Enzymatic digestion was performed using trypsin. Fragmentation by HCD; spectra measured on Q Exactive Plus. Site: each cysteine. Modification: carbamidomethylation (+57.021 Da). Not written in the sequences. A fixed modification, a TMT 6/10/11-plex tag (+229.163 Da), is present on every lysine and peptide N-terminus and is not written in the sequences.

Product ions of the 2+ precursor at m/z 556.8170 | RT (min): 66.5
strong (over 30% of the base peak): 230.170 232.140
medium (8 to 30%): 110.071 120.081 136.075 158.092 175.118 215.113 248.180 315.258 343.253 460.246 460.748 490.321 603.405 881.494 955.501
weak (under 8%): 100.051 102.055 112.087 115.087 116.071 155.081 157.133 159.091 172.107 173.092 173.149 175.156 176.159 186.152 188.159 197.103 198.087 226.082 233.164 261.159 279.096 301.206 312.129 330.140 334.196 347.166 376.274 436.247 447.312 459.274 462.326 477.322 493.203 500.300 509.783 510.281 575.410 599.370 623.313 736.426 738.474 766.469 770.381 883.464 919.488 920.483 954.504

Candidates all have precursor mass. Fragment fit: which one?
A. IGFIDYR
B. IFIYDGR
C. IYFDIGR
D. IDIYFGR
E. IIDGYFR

Option B. Matched b and y ions by option: 3 for A, 10 for B, 6 for C, 5 for D and 3 for E.

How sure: 0.99
Ions assigned:
| m/z | ion |
|---|---|
| 175.118 | y1 |
| 232.140 | y2 |
| 347.166 | y3 |
| 623.313 | y5 |
| 770.381 | y6 |
| 343.253 | b1 |
| 490.321 | b2 |
| 603.405 | b3 |
| 766.469 | b4 |
| 881.494 | b5 |
| 158.092 | y1-NH3 |
| 215.113 | y2-NH3 |
| 330.140 | y3-NH3 |
| 493.203 | y4-NH3 |
| 315.258 | a1 |
| 462.326 | a2 |
| 575.410 | a3 |
| 738.474 | a4 |
| 233.164 | internal FI-CO |
| 261.159 | internal FI |
| 279.096 | internal YD |
| 112.087 | imm R-NH3 |
| 120.081 | imm F |
| 136.075 | imm Y |
| 230.170 | whole tag |